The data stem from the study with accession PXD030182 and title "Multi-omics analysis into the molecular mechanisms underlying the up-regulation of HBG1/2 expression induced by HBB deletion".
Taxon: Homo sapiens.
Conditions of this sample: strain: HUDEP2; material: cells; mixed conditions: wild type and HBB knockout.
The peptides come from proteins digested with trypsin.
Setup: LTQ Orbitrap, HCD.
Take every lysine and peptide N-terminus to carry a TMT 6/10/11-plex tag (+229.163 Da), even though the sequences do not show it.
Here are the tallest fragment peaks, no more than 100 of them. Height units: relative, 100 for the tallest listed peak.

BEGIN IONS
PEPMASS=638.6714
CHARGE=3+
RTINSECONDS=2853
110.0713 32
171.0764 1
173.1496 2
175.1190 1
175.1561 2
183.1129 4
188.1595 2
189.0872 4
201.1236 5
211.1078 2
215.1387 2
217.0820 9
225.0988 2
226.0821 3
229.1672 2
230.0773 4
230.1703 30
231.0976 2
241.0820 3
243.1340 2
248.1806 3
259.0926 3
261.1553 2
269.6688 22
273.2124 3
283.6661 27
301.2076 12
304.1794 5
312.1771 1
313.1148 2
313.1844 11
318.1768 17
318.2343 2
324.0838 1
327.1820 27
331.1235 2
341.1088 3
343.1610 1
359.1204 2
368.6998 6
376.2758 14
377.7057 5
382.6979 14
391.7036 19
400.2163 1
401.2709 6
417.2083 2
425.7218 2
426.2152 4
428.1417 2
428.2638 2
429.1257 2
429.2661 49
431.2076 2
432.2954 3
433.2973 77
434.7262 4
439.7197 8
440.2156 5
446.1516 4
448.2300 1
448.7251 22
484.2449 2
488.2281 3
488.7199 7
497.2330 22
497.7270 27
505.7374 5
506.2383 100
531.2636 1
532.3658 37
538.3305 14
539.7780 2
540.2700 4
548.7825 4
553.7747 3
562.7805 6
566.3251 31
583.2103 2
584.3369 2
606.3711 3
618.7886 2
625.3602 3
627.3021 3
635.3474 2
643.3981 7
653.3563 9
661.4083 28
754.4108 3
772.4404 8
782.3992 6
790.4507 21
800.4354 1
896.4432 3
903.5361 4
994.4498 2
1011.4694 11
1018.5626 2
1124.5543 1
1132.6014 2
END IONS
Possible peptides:
* AQHSENDLEEVGK, 0.99
PTMs: only the fixed ones
Molecular formula: C75[13C]8H134N20[15N]2O29
Cleavages seen: 12 of 12
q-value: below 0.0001
Species: Homo sapiens
Neutral mass: 1912.992 Da
Residues the ladder does not order: none
Identified fragments: {"110.0713": "immonium H", "189.0872": "internal SE-CO", "215.1387": "internal LE-CO", "217.0820": "internal SE", "225.0988": "internal HS", "230.0773": "internal ND", "230.1703": "intact tag", "231.0976": "internal EE-CO", "241.0820": "internal EE-H2O", "243.1340": "internal LE", "259.0926": "internal EE", "273.2124": "a1", "283.6661": "b3²⁺", "301.2076": "b1", "313.1148": "internal SEN-H2O", "318.1768": "b4-H2O²⁺", "327.1820": "b4²⁺", "331.1235": "internal SEN", "341.1088": "internal END-H2O", "343.1610": "internal NDL", "359.1204": "internal END", "376.2758": "y1", "382.6979": "b5-H2O²⁺", "391.7036": "b5²⁺", "401.2709": "a2", "429.2661": "b2", "433.2973": "y2", "439.7197": "b6-H2O²⁺", "440.2156": "b6-NH3²⁺", "446.1516": "internal SEND", "448.7251": "b6²⁺", "497.2330": "b7-H2O²⁺", "497.7270": "b7-NH3²⁺", "506.2383": "b7²⁺", "532.3658": "y3", "538.3305": "a3", "553.7747": "b8-H2O²⁺", "562.7805": "b8²⁺", "566.3251": "b3", "618.7886": "b9-NH3²⁺", "625.3602": "a4", "627.3021": "b9²⁺", "635.3474": "b4-H2O", "643.3981": "y4-H2O", "653.3563": "b4", "661.4083": "y4", "772.4404": "y5-H2O", "782.3992": "b5", "790.4507": "y5", "896.4432": "b6", "903.5361": "y6", "994.4498": "b7-NH3", "1011.4694": "b7", "1018.5626": "y7", "1124.5543": "b8", "1132.6014": "y8"}